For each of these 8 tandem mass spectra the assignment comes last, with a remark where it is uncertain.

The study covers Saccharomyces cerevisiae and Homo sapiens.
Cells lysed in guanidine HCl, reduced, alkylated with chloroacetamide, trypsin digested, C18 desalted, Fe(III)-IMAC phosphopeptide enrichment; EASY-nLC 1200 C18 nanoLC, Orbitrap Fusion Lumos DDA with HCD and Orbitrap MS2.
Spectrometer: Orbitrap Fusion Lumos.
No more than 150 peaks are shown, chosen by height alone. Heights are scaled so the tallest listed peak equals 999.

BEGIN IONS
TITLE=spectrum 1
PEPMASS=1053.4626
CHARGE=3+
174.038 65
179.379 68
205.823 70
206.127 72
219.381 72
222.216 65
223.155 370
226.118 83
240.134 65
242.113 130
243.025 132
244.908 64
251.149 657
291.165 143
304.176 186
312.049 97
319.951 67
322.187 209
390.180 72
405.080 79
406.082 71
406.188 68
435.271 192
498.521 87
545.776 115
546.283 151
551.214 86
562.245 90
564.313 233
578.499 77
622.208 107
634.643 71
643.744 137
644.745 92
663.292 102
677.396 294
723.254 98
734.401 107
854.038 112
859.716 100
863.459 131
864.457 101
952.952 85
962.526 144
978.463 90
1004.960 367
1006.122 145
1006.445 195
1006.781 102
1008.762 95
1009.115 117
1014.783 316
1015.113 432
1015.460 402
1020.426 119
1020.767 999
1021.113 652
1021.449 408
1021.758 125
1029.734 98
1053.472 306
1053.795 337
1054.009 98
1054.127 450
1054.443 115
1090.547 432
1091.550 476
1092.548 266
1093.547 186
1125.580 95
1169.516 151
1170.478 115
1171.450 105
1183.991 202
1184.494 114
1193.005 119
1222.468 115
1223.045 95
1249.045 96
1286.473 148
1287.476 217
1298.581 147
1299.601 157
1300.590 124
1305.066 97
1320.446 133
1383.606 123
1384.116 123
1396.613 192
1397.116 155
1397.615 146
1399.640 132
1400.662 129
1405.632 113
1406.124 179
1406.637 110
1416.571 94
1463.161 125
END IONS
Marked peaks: b2 at 251.149 | prec³⁺ iso2 at 1054.127 | a2 at 223.155 | prec³⁺ iso1 at 1053.795 | prec³⁺ at 1053.472 | b6 at 677.396 | b5 at 564.313 | b3 at 322.187 | b4 at 435.271 | b3-H2O at 304.176 | y26-H3PO4²⁺ iso1 at 1406.124 | b9 at 962.526 | y3 at 291.165 | y12 at 1320.446 | b8 at 863.459 | y12-H3PO4 at 1222.468 | y26-H3PO4²⁺ at 1405.632 | y26-H3PO4²⁺ iso2 at 1406.637 | y7-H3PO4 at 663.292 | b8 iso1 at 864.457 | y23-H3PO4²⁺ at 1249.045 | b10 at 1125.580 | y6-H3PO4 at 562.245 | y4 at 406.188
Top candidate: HLALEIGEVYNDQVEKDAEDETS[+79.9663]SDGSK (confidence 0.50); else HLALEIGEVYNDQVEKDAEDETSS[+79.9663]DGSK (confidence 0.40); else HLALEIGEVYNDQVEKDAEDET[+79.9663]SSDGSK (confidence 0.10)
The fragments leave the site open.

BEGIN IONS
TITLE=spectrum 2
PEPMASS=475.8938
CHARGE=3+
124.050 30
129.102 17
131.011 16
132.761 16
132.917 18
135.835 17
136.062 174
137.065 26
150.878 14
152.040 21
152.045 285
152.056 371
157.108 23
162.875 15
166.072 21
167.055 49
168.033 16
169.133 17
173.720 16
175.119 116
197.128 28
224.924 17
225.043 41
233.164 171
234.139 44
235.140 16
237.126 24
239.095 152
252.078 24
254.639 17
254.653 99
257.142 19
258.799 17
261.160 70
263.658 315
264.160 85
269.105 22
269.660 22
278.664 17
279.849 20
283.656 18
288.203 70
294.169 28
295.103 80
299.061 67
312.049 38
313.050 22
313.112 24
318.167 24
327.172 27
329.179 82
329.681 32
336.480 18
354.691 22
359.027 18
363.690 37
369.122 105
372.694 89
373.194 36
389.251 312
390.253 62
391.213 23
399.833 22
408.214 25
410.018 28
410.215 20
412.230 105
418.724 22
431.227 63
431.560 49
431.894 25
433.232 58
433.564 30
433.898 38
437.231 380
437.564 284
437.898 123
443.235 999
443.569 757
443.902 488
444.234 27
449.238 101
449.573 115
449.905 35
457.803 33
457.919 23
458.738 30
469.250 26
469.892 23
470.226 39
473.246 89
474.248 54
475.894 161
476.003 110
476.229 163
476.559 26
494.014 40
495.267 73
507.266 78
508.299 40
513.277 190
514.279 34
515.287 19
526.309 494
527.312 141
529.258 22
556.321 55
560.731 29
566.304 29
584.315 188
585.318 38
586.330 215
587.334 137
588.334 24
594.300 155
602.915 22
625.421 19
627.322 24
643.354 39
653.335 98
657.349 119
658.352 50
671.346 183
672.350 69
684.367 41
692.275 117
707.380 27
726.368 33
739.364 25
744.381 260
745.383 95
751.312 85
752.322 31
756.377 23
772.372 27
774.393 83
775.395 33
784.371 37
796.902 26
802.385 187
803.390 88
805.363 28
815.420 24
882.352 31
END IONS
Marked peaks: prec-H3PO4³⁺ at 443.235 | prec-H3PO4³⁺ iso1 at 443.569 | y4 at 526.309 | prec-H3PO4³⁺ iso2 at 443.902 | y4²⁺ at 263.658 | y3 at 389.251 | y6 at 744.381 | b5-H3PO4 at 513.277 | b6-H3PO4 at 584.315 | b8-H3PO4 at 802.385 | b7-H3PO4 at 671.346 | prec³⁺ iso1 at 476.229 | prec³⁺ at 475.894 | y4 iso1 at 527.312 | y5 at 657.349 | y1 at 175.119 | b4-H3PO4 at 412.230 | y4-H2O²⁺ at 254.653 | y6 iso1 at 745.383 | y6²⁺ at 372.694 | b8-H3PO4 iso1 at 803.390 | b7-H2O at 751.312 | y4²⁺ iso1 at 264.160 | y5²⁺ at 329.179 | y2 at 288.203 | b7-H3PO4 iso1 at 672.350 | y3 iso1 at 390.253 | y5 iso1 at 658.352 | y4-H2O at 508.299 | b6-H3PO4 iso1 at 585.318 | y6-H2O²⁺ at 363.690 | y6²⁺ iso1 at 373.194 | b5-H3PO4 iso1 at 514.279 | y6-H2O at 726.368 | y5²⁺ iso1 at 329.681 | b7-H2O iso1 at 752.322 | b8-H2O at 882.352 | y8²⁺ at 458.738 | b10-H2O²⁺ at 560.731 | prec-H3PO4³⁺ iso3 at 444.234 | prec³⁺ iso2 at 476.559 | y7²⁺ at 408.214 | y7 at 815.420 | y1-H2O at 157.108 | prec-H2O³⁺ at 469.892 | internal MH at 269.105 | b5-H3PO4 iso2 at 515.287 | b5-H3PO4²⁺ at 257.142
Top candidate: RVSS[+79.9663]TASMHTLR (confidence 0.50); else RVS[+79.9663]STASMHTLR (confidence 0.45)
The fragments leave the site open.

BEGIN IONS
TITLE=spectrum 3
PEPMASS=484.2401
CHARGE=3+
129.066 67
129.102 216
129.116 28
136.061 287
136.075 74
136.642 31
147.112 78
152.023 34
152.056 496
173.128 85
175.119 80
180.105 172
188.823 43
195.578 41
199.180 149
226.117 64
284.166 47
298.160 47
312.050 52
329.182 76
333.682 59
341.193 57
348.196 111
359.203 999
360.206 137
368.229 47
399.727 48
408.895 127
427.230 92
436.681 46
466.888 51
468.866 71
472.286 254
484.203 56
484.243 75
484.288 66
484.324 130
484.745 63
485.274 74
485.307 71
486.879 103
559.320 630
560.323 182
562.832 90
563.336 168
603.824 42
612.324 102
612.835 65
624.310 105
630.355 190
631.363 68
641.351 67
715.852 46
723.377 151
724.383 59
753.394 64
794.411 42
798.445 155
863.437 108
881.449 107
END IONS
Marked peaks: y3 at 359.203 | y5 at 559.320 | y4 at 472.286 | y6 at 630.355 | y5 iso1 at 560.323 | y3²⁺ at 180.105 | y8-H3PO4 at 798.445 | b8-H3PO4 at 723.377 | y3 iso1 at 360.206 | b10-H3PO4 at 881.449 | b7-H3PO4 at 624.310 | internal PSNK at 427.230 | y1 at 175.119 | prec³⁺ at 484.243 | y6 iso1 at 631.363 | y13-H3PO4²⁺ at 641.351 | b2 at 129.066 | y12-H3PO4²⁺ at 612.835 | b3 at 226.117 | b8-H3PO4 iso1 at 724.383 | y3-H2O at 341.193 | y8-H3PO4²⁺ at 399.727 | b9-H3PO4 at 794.411 | immonium R at 129.116
Top candidate: AGPSNKS[+79.9663]VASLPSR (confidence 0.90); else AGPS[+79.9663]NKSVASLPSR (confidence 0.05)
The fragments leave the site open.
Intensity explained: 53% | Cleavages seen: 7 of 13

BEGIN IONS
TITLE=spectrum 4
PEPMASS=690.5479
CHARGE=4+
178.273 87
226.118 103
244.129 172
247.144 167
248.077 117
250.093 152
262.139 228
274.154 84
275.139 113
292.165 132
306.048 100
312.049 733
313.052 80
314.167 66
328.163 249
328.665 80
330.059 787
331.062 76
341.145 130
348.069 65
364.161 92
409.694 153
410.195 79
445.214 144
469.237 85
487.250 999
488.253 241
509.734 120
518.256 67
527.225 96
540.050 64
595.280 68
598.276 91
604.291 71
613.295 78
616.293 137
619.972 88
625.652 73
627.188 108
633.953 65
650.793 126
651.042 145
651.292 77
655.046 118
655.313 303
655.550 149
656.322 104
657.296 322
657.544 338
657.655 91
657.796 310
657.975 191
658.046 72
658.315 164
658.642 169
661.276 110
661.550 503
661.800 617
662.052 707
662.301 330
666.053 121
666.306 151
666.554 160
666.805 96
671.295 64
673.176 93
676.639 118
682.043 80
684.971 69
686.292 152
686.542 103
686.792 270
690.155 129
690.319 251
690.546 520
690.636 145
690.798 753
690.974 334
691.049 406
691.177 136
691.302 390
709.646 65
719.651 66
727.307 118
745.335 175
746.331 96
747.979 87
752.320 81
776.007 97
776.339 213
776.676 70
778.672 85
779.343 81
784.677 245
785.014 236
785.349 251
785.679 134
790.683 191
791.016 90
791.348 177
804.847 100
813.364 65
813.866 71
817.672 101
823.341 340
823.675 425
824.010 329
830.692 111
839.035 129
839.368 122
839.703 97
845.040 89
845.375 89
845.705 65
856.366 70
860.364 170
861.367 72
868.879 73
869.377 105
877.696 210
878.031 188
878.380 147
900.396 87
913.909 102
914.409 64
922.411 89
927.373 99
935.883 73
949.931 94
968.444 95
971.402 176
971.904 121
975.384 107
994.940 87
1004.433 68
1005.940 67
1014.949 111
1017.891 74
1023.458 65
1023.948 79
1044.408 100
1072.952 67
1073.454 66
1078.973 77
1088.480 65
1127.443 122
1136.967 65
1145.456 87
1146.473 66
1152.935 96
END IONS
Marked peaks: y4 at 487.250 | prec⁴⁺ iso1 at 690.798 | prec⁴⁺ at 690.546 | y20³⁺ iso1 at 823.675 | prec⁴⁺ iso2 at 691.049 | prec⁴⁺ iso3 at 691.302 | y20³⁺ at 823.341 | y20³⁺ iso2 at 824.010 | b5 at 655.313 | prec-NH3⁴⁺ iso2 at 686.792 | b5²⁺ at 328.163 | y4 iso1 at 488.253 | y2 at 262.139 | y21³⁺ at 877.696 | y21³⁺ iso1 at 878.031 | y16²⁺ at 971.402 | y6 at 745.335 | y4²⁺ at 244.129 | y7 at 860.364 | prec-H3PO4⁴⁺ iso2 at 666.554 | b6²⁺ at 409.694 | prec-NH3⁴⁺ at 686.292 | prec-H3PO4⁴⁺ iso1 at 666.306 | y21³⁺ iso2 at 878.380 | b7²⁺ at 445.214 | y5 at 616.293 | b2 at 292.165 | internal PQD at 341.145 | prec-H3PO4⁴⁺ at 666.053 | y16²⁺ iso1 at 971.904 | b8²⁺ at 509.734 | internal PEHYAE at 727.307 | b2-NH3 at 275.139 | y8 at 975.384 | b5 iso1 at 656.322 | prec-NH3⁴⁺ iso1 at 686.542 | y9-H3PO4 at 1044.408 | y15-NH3²⁺ at 927.373 | prec-H3PO4⁴⁺ iso3 at 666.805 | internal YPEH at 527.225 | y6 iso1 at 746.331 | internal PEH at 364.161 | y16-H3PO4²⁺ at 922.411 | y18³⁺ at 747.979 | y10-H3PO4 at 1145.456 | y4-H2O at 469.237 | b2-H2O at 274.154 | b5²⁺ iso1 at 328.665 | b6²⁺ iso1 at 410.195 | b17-H3PO4²⁺ iso1 at 1023.948 | y15²⁺ at 935.883 | y7 iso1 at 861.367 | b4 at 518.256 | y10-H3PO4 iso1 at 1146.473 | b17-H3PO4²⁺ at 1023.458 | b18²⁺ at 1136.967
Top candidate: KYPEHYAEQLKETS[+79.9663]DDEEPQDK (confidence 0.75); else KYPEHYAEQLKET[+79.9663]SDDEEPQDK (confidence 0.25)
The fragments leave the site open.

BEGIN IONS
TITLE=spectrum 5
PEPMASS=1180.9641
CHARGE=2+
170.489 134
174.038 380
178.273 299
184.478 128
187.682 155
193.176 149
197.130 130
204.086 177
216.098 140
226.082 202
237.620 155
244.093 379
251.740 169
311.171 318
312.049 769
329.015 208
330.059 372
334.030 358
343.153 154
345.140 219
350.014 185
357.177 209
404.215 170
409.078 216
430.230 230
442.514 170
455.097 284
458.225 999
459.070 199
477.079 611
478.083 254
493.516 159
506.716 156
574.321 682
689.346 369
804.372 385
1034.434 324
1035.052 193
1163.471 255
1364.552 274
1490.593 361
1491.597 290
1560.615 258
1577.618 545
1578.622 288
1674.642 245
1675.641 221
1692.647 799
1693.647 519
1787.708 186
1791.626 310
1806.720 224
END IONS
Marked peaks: b4 at 458.225 | y16-H3PO4 at 1692.647 | y5 at 574.321 | y15-H3PO4 at 1577.618 | y16-H3PO4 iso1 at 1693.647 | y7 at 804.372 | internal NE at 244.093 | y6 at 689.346 | y14-H3PO4 at 1490.593 | y9 at 1034.434 | b3-H2O at 311.171 | y14-H3PO4 iso1 at 1491.597 | y15-H3PO4 iso1 at 1578.622 | y12 at 1364.552 | y10 at 1163.471 | a4 at 430.230 | internal TNE at 345.140 | internal NEI at 357.177 | internal NE-H2O at 226.082 | y3 at 404.215 | internal TN at 216.098 | b2-H2O at 197.130
Top candidate: ITNEIDSGS[+79.9663]SNEDDDDGLQEK (confidence 0.85); else ITNEIDSGSS[+79.9663]NEDDDDGLQEK (confidence 0.05); else ITNEIDS[+79.9663]GSSNEDDDDGLQEK (confidence 0.05)
The fragments leave the site open.
Intensity explained: 52% | Cleavages seen: 8 of 20

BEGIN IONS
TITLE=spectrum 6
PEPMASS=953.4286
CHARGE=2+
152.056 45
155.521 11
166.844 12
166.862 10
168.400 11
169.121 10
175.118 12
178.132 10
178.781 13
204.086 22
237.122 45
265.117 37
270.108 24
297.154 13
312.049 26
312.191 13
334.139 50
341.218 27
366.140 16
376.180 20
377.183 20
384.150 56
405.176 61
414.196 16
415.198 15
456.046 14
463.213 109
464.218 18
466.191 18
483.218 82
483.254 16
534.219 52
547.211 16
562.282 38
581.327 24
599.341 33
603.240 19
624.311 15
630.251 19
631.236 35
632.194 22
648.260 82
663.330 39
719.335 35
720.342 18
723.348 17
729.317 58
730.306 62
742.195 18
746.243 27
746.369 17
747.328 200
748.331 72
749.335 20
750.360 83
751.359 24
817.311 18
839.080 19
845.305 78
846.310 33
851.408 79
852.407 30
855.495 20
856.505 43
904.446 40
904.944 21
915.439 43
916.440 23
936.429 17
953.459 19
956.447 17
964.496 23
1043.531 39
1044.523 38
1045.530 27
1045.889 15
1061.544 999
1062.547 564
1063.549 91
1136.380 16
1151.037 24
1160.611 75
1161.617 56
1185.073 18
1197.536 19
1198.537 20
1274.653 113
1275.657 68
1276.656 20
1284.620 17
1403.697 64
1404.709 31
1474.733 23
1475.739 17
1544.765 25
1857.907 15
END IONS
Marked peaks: y10 at 1061.544 | y10 iso1 at 1062.547 | b7-H3PO4 at 747.328 | y12 at 1274.653 | y4 at 463.213 | y10 iso2 at 1063.549 | y7 at 750.360 | b6-H3PO4 at 648.260 | y8 at 851.408 | b7 at 845.305 | y11 at 1160.611 | b7-H3PO4 iso1 at 748.331 | y12 iso1 at 1275.657 | y13 at 1403.697 | b4-H3PO4 at 405.176 | y11 iso1 at 1161.617 | b5-H3PO4 at 534.219 | b3-H3PO4 at 334.139 | a2 at 237.122 | y10-H2O at 1043.531 | y6 at 663.330 | y10-H2O iso1 at 1044.523 | y5 at 562.282 | b2 at 265.117 | internal PLTSTV at 599.341 | b7 iso1 at 846.310 | y13 iso1 at 1404.709 | y8 iso1 at 852.407 | b6 at 746.243 | y10-H2O iso2 at 1045.530 | y7 iso1 at 751.359 | y9 at 964.496 | y14 at 1474.733 | b5 at 632.194 | b7-H3PO4 iso2 at 749.335 | y3 at 376.180 | y12 iso2 at 1276.656 | a7 at 817.311 | y4 iso1 at 464.218 | y14 iso1 at 1475.739 | internal AENV at 414.196 | internal PLT at 312.191
Top candidate: TYS[+79.9663]AENVPLTSTVSNDK (confidence 0.90); else T[+79.9663]YSAENVPLTSTVSNDK (confidence 0.10)
The fragments leave the site open.
Intensity explained: 74% | Cleavages seen: 13 of 16

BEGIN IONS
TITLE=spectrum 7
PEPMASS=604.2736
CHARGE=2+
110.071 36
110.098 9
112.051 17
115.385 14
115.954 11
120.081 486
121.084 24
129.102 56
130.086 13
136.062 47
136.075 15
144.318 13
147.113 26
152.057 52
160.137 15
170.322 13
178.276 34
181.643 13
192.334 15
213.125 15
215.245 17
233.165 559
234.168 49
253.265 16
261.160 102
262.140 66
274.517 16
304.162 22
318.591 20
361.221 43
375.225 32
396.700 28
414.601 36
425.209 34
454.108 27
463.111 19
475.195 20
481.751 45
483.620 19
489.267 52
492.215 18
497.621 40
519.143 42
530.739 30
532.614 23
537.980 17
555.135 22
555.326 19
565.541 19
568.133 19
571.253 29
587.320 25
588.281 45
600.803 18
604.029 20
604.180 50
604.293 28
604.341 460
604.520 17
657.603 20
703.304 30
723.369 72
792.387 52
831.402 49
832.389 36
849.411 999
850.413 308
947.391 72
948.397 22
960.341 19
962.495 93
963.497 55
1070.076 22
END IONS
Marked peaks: y8-H3PO4 at 849.411 | a2 at 233.165 | immonium F at 120.081 | y8-H3PO4 iso1 at 850.413 | b2 at 261.160 | y9-H3PO4 at 962.495 | y6 at 723.369 | y8 at 947.391 | y2 at 262.140 | y1-H2O at 129.102 | y9-H3PO4 iso1 at 963.497 | y7-H3PO4 at 792.387 | y4 at 489.267 | a2 iso1 at 234.168 | y9-H3PO4²⁺ at 481.751 | y8-H3PO4²⁺ at 425.209 | y3 at 375.225 | y9²⁺ at 530.739 | y7-H3PO4²⁺ at 396.700 | y1 at 147.113 | immonium F iso1 at 121.084 | y8 iso1 at 948.397 | y1-NH3 at 130.086
Top candidate: FLGS[+79.9663]SFNIDK (confidence 0.98)
Intensity explained: 66% | Cleavages seen: 7 of 9

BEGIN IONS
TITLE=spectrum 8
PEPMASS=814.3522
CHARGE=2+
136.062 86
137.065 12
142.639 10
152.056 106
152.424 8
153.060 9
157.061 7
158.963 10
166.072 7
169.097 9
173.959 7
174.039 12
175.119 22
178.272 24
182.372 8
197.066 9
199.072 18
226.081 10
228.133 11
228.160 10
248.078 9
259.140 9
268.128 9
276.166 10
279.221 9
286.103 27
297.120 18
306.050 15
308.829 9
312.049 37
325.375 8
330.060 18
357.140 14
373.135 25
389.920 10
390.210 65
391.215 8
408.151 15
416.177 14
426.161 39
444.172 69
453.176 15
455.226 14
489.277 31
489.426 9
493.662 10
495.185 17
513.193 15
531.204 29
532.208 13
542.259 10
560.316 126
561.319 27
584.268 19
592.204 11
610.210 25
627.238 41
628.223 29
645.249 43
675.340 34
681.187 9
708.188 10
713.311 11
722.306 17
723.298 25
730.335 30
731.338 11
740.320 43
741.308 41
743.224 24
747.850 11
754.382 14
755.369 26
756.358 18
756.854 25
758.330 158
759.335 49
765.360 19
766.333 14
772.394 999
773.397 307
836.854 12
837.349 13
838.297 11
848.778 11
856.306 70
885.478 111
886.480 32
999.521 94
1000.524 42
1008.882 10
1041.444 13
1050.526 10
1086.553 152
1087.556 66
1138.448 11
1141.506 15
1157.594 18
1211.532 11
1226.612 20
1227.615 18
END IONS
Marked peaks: y7 at 772.394 | y7 iso1 at 773.397 | b8-H3PO4 at 758.330 | y10 at 1086.553 | y5 at 560.316 | y8 at 885.478 | y9 at 999.521 | b8 at 856.306 | b5-H3PO4 at 444.172 | y10 iso1 at 1087.556 | y3 at 390.210 | b8-H3PO4 iso1 at 759.335 | b7-H3PO4 at 645.249 | y9 iso1 at 1000.524 | y6 at 675.340 | y8 iso1 at 886.480 | y4 at 489.277 | b6-H3PO4 at 531.204 | y5 iso1 at 561.319 | b3-H2O at 286.103 | y7-NH3 at 755.369 | b4-H3PO4 at 373.135 | b7 at 743.224 | y1 at 175.119 | y12-H3PO4 at 1226.612 | prec-H3PO4²⁺ at 765.360 | y12-H3PO4 iso1 at 1227.615 | y11 at 1157.594 | y7-H2O at 754.382 | b6-H3PO4 iso1 at 532.208 | b11-H3PO4 at 1041.444 | b8-H2O at 838.297 | internal NI at 228.133 | y2 at 276.166 | y2-NH3 at 259.140 | y3 iso1 at 391.215 | b2-H2O at 157.061
Top candidate: SSES[+79.9663]ASNIPDAVNTR (confidence 0.55); else S[+79.9663]SESASNIPDAVNTR (confidence 0.25); else SS[+79.9663]ESASNIPDAVNTR (confidence 0.15)
The fragments leave the site open.